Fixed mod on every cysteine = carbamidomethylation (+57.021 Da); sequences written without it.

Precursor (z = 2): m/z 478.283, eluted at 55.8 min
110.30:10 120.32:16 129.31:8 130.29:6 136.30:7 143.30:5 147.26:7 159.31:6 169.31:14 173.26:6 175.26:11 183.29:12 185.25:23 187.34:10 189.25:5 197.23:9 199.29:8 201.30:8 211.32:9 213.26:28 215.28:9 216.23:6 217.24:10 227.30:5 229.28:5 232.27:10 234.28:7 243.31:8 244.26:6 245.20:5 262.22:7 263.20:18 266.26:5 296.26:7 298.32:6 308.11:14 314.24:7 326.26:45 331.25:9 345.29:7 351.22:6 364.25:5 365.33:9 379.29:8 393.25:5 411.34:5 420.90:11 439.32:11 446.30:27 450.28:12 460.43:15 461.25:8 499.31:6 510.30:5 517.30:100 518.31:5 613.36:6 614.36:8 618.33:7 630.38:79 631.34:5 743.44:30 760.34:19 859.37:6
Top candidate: DPLLATLGR
Assignment confidence: 0.99
Modified residues: none
Theoretical neutral mass: 954.5498 Da
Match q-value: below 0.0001
Measured neutral mass: 954.551 Da
Order not fixed by the main ion series: none
Ions assigned:
110.30 10 none
120.32 16 none
129.31 8 none
130.29 6 none
136.30 7 none
143.30 5 none
147.26 7 none
159.31 6 none
169.31 14 none
173.26 6 none
175.26 11 y1
183.29 12 none
185.25 23 a2
187.34 10 none
189.25 5 none
197.23 9 none
199.29 8 none
201.30 8 none
211.32 9 none
213.26 28 b2
215.28 9 none
216.23 6 none
217.24 10 none
227.30 5 none
229.28 5 none
232.27 10 y2
234.28 7 none
243.31 8 none
244.26 6 none
245.20 5 none
262.22 7 none
263.20 18 none
266.26 5 none
296.26 7 none
298.32 6 a3
308.11 14 b3-H2O
314.24 7 none
326.26 45 b3
331.25 9 none
345.29 7 y3
351.22 6 none
364.25 5 none
365.33 9 none
379.29 8 none
393.25 5 none
411.34 5 a4
420.90 11 y8 2+
439.32 11 b4
446.30 27 y4
450.28 12 none
460.43 15 none
461.25 8 none
499.31 6 y5-H2O
510.30 5 b5
517.30 100 y5
518.31 5 y5 M+1
613.36 6 y6-NH3
614.36 8 none
618.33 7 none
630.38 79 y6
631.34 5 y6 M+1
743.44 30 y7
760.34 19 none
859.37 6 none

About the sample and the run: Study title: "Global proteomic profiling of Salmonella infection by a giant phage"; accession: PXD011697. Derived from Salmonella phage SPN3US. Recorded for this sample: material: cells; medium: M9CA medium with glucose. Protease: trypsin. MS/MS acquired on Orbitrap Fusion Lumos. Low-resolution MS/MS; allow 0.5 m/z on fragment masses.